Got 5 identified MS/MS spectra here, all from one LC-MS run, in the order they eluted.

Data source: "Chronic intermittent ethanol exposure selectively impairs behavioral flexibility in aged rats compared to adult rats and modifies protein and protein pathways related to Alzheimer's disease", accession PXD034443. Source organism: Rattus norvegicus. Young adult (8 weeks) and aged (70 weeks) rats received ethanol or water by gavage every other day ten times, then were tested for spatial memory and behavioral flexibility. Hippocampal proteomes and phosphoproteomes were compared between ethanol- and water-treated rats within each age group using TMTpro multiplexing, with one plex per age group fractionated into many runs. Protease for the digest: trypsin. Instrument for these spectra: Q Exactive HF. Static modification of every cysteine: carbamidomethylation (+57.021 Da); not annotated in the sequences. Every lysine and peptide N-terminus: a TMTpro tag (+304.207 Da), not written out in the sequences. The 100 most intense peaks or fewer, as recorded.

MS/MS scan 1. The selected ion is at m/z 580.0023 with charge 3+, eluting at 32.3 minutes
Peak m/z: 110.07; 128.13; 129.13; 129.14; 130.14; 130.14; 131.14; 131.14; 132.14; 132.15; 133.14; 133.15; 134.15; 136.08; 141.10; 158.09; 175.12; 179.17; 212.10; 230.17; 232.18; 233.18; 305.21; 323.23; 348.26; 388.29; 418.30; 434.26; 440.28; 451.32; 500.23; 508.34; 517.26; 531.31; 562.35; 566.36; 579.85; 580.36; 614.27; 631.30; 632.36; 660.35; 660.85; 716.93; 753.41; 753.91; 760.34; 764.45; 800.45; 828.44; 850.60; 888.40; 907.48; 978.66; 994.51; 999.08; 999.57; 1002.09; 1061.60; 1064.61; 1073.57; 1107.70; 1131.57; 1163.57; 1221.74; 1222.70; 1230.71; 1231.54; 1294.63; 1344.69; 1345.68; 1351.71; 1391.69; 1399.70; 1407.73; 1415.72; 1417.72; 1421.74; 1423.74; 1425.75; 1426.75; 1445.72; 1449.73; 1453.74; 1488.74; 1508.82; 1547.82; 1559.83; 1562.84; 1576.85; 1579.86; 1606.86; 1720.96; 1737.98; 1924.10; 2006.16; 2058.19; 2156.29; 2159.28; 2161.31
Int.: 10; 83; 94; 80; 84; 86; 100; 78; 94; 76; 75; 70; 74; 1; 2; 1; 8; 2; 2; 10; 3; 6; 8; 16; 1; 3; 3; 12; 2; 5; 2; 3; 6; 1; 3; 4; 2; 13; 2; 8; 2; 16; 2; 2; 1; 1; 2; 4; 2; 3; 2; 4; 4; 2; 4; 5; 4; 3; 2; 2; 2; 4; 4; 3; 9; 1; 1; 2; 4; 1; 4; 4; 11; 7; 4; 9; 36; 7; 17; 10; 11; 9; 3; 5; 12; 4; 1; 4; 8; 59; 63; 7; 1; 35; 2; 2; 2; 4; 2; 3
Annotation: 175.12 is y1, 517.26 is y4, 631.30 is y5, 760.34 is y6, 888.40 is y7, 418.30 is b1, 850.60 is b2, 978.66 is b3, 1107.70 is b4, 1221.74 is b5, 716.93 is b7^2+, 158.09 is y1-NH3, 500.23 is y4-NH3, 614.27 is y5-NH3, 1737.98 is parent, 305.21 is whole tag, 128.13 is tag reporter, 129.13 is tag reporter, 129.14 is tag reporter, 130.14 is tag reporter, 130.14 is tag reporter, 131.14 is tag reporter, 131.14 is tag reporter, 132.14 is tag reporter, 132.15 is tag reporter, 133.14 is tag reporter, 133.15 is tag reporter, 134.15 is tag reporter
Interpretation: LKQENPNMR (prob. 90%)
Error: -0.1 ppm
Backbone bonds with an ion: 7 of 8
Observed mass: 1736.985 Da

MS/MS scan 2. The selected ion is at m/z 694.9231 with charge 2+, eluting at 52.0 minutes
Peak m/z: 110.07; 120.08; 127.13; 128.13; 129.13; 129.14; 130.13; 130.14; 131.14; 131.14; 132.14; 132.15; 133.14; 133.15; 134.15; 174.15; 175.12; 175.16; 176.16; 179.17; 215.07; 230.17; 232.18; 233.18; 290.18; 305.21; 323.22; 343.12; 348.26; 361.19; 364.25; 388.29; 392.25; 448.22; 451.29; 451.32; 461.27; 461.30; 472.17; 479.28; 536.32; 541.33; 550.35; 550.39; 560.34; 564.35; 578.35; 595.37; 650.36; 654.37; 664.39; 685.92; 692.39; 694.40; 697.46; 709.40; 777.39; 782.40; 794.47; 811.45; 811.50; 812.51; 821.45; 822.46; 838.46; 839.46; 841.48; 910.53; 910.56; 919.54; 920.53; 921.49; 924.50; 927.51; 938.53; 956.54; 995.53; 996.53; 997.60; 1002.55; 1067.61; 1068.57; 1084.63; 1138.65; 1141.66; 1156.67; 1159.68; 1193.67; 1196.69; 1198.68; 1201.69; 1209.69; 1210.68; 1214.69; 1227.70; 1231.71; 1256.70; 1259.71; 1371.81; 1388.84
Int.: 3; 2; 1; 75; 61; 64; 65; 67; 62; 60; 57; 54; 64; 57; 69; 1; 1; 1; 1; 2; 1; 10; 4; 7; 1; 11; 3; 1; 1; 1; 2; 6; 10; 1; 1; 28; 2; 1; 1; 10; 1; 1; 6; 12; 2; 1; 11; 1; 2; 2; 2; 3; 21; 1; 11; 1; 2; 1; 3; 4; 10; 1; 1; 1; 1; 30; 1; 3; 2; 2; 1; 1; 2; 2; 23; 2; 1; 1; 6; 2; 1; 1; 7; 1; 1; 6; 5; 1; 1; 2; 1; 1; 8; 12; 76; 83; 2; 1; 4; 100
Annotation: 451.32 is y1, 550.39 is y2, 697.46 is y3, 811.50 is y4, 997.60 is y6, 392.25 is b1, 479.28 is b2, 578.35 is b3, 692.39 is b4, 839.46 is b5, 938.53 is b6, 794.47 is y4-NH3, 461.27 is b2-H2O, 560.34 is b3-H2O, 821.45 is b5-H2O, 364.25 is a1, 451.29 is a2, 550.35 is a3, 664.39 is a4, 910.53 is a6, 685.92 is parent-H2O^2+, 1388.84 is parent, 361.19 is internal-VNF, 448.22 is internal-SVNF, 120.08 is immonium F, 305.21 is whole tag, 127.13 is tag reporter, 128.13 is tag reporter, 129.13 is tag reporter, 129.14 is tag reporter, 130.13 is tag reporter, 130.14 is tag reporter, 131.14 is tag reporter, 131.14 is tag reporter, 132.14 is tag reporter, 132.15 is tag reporter, 133.14 is tag reporter, 133.15 is tag reporter, 134.15 is tag reporter
Interpretation: SSVNFVK (prob. 99%)
Error: -0.3 ppm
Backbone bonds with an ion: 6 of 6
Observed mass: 1387.832 Da

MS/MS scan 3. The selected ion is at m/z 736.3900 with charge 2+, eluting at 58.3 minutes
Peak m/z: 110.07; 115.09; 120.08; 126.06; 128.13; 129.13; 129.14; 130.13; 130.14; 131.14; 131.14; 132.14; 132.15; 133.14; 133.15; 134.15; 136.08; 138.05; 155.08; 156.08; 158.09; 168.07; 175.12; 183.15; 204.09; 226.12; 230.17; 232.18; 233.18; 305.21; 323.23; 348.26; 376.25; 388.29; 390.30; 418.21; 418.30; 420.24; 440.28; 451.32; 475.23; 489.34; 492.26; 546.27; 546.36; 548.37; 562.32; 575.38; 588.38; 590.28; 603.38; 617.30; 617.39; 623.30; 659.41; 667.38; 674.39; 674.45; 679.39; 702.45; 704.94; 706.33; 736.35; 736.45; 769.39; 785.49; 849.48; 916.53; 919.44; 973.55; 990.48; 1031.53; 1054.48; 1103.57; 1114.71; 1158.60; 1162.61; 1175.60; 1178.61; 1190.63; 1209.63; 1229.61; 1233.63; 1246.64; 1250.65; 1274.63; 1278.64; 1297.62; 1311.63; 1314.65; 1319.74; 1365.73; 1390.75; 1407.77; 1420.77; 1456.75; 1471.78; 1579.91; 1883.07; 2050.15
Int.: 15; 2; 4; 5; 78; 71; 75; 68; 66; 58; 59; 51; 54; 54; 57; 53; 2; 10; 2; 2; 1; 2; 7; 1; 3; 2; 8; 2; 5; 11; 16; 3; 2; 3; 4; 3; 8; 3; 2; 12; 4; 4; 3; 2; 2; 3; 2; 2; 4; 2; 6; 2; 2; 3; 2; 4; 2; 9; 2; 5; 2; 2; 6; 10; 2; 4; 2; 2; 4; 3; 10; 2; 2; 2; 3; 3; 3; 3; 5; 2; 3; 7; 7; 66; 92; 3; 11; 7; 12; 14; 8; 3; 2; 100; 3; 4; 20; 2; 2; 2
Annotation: 175.12 is y1, 492.26 is y4, 623.30 is y5, 1054.48 is y9, 418.30 is b1, 489.34 is b2, 603.38 is b3, 702.45 is b4, 849.48 is b5, 158.09 is y1-NH3, 418.21 is y3-NH3, 475.23 is y4-NH3, 706.33 is y6-CH4SO, 919.44 is y8-CH4SO, 990.48 is y9-CH4SO, 785.49 is b5-CH4SO, 916.53 is b6-CH4SO, 973.55 is b7-CH4SO, 390.30 is a1, 575.38 is a3, 674.45 is a4, 1471.78 is parent, 136.08 is immonium Y, 305.21 is whole tag, 128.13 is tag reporter, 129.13 is tag reporter, 129.14 is tag reporter, 130.13 is tag reporter, 130.14 is tag reporter, 131.14 is tag reporter, 131.14 is tag reporter, 132.14 is tag reporter, 132.15 is tag reporter, 133.14 is tag reporter, 133.15 is tag reporter, 134.15 is tag reporter
Interpretation: LANVM[Oxidation]MGPYR (prob. 90%)
Error: +0.5 ppm
Backbone bonds with an ion: 7 of 9
Observed mass: 1470.765 Da

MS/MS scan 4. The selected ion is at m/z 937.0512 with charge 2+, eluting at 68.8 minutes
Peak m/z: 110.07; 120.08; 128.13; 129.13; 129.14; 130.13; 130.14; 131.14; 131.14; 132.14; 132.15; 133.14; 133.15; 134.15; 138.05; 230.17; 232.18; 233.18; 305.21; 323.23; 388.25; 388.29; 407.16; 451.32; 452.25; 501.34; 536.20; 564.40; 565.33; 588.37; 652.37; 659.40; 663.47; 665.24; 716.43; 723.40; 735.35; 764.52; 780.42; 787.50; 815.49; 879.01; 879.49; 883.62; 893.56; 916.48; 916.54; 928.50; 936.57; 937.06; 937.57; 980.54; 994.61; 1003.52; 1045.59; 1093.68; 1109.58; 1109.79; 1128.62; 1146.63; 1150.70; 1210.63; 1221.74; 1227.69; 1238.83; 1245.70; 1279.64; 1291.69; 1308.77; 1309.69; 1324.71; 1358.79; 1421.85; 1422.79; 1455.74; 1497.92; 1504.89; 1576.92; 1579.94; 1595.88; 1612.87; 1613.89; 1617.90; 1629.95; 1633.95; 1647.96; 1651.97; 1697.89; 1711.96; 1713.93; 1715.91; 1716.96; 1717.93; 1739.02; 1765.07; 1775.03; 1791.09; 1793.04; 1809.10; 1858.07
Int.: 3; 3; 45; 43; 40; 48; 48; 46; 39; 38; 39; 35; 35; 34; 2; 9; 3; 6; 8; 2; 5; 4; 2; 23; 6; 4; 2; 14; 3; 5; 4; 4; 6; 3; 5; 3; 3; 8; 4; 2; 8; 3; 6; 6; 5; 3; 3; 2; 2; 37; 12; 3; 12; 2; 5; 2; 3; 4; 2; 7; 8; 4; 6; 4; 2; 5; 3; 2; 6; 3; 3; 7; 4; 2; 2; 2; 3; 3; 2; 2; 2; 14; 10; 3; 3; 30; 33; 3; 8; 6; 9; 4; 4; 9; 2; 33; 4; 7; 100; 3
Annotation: 451.32 is y1, 564.40 is y2, 663.47 is y3, 764.52 is y4, 893.56 is y5, 994.61 is y6, 1093.68 is y7, 1150.70 is y8, 1221.74 is y9, 1308.77 is y10, 1421.85 is y11, 452.25 is b1, 565.33 is b2, 652.37 is b3, 723.40 is b4, 780.42 is b5, 879.49 is b6, 980.54 is b7, 1109.58 is b8, 1210.63 is b9, 1422.79 is b11, 501.34 is b2-CH4SO, 588.37 is b3-CH4SO, 659.40 is b4-CH4SO, 716.43 is b5-CH4SO, 815.49 is b6-CH4SO, 916.54 is b7-CH4SO, 1045.59 is b8-CH4SO, 1146.63 is b9-CH4SO, 1245.70 is b10-CH4SO, 1291.69 is b10-H2O, 1358.79 is b11-CH4SO, 937.06 is parent^2+, 305.21 is whole tag, 128.13 is tag reporter, 129.13 is tag reporter, 129.14 is tag reporter, 130.13 is tag reporter, 130.14 is tag reporter, 131.14 is tag reporter, 131.14 is tag reporter, 132.14 is tag reporter, 132.15 is tag reporter, 133.14 is tag reporter, 133.15 is tag reporter, 134.15 is tag reporter, 937.57 is parent^2+ M+1
Interpretation: M[Oxidation]LSAGVTETVLK (prob. 99%)
Error: -0.5 ppm
Backbone bonds with an ion: 11 of 11
Observed mass: 1872.088 Da

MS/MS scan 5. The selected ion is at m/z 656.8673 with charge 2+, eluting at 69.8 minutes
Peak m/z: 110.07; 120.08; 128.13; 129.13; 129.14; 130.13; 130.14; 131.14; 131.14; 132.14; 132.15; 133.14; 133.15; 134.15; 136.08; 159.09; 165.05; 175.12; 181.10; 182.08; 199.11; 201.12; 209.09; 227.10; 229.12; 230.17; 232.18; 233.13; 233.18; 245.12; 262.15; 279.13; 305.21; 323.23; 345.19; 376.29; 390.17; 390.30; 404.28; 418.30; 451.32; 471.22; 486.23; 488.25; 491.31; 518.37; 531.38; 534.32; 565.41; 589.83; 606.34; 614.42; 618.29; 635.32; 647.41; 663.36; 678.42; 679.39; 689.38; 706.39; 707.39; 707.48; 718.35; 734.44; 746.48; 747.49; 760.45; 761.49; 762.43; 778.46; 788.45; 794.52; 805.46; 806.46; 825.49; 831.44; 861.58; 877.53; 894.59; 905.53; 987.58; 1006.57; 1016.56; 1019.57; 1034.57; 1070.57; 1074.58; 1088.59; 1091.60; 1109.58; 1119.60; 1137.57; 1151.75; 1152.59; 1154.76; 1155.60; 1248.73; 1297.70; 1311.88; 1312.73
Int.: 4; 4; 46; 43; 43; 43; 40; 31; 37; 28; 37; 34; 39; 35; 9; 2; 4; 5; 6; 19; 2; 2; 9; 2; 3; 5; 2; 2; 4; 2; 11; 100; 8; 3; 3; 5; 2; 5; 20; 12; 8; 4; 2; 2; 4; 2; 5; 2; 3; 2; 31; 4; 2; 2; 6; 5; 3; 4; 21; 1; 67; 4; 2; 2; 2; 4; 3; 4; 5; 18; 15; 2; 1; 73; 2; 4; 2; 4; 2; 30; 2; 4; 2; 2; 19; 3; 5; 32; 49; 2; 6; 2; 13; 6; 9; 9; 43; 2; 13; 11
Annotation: 175.12 is y1, 262.15 is y2, 488.25 is y4, 635.32 is y5, 418.30 is b1, 531.38 is b2, 678.42 is b3, 825.49 is b4, 245.12 is y2-NH3, 471.22 is y4-NH3, 618.29 is y5-NH3, 718.35 is y6-CH4SO, 831.44 is y7-CH4SO, 614.42 is b3-CH4SO, 761.49 is b4-CH4SO, 987.58 is b6-CH4SO, 390.30 is a1, 1312.73 is parent, 120.08 is immonium F, 305.21 is whole tag, 128.13 is tag reporter, 129.13 is tag reporter, 129.14 is tag reporter, 130.13 is tag reporter, 130.14 is tag reporter, 131.14 is tag reporter, 131.14 is tag reporter, 132.14 is tag reporter, 132.15 is tag reporter, 133.14 is tag reporter, 133.15 is tag reporter, 134.15 is tag reporter
Interpretation: LLM[Oxidation]FPESR (prob. 90%)
Error: +1.4 ppm
Backbone bonds with an ion: 6 of 7
Observed mass: 1311.720 Da